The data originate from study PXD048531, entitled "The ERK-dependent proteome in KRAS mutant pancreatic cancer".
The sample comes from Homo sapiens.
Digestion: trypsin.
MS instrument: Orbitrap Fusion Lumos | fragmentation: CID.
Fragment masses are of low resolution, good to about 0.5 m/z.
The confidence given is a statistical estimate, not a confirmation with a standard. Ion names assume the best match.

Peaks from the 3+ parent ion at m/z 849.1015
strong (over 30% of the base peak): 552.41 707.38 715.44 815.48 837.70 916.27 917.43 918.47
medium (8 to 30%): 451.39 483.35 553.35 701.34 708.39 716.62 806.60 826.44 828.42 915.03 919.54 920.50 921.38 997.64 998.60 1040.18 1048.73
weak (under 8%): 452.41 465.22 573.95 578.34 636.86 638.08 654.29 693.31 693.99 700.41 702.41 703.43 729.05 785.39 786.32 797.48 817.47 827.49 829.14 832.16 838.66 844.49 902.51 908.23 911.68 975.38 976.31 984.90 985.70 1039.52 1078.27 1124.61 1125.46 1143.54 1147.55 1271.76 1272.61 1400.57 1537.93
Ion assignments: {"y1+": 451.39, "y2+": 552.41, "y3+": 715.44, "y4+": 844.49, "y7++": 573.95, "y8++": 638.08, "b1+": 465.22, "b2+": 578.34, "b3+": 707.38, "b5+": 917.43, "b8+": 1271.76, "b9++": 700.41, "b10++": 729.05, "b13++": 916.27, "b14++": 997.64, "y4-H2O+": 826.44, "b7-H2O+": 1124.61, "y1+ iso1": 452.41, "y2+ iso1": 553.35, "b3+ iso1": 708.39, "b5+ iso1": 918.47}
Leading candidate: (tmtpro)-C(cam)LEPLPQEQGNMEYTK(tmtpro) (0.99)
Molecular formula: C98[13C]14H179N23[15N]4O35S2; Intensity explained: 47%; Backbone bonds with an ion: 11 of 15; Protein match: HEAT repeat-containing protein 1 (HEATR1, Q9H583); Location: 1237-1252; Species: Homo sapiens; Stretches of unproven order: P4-L5, P6-E8, N11-M12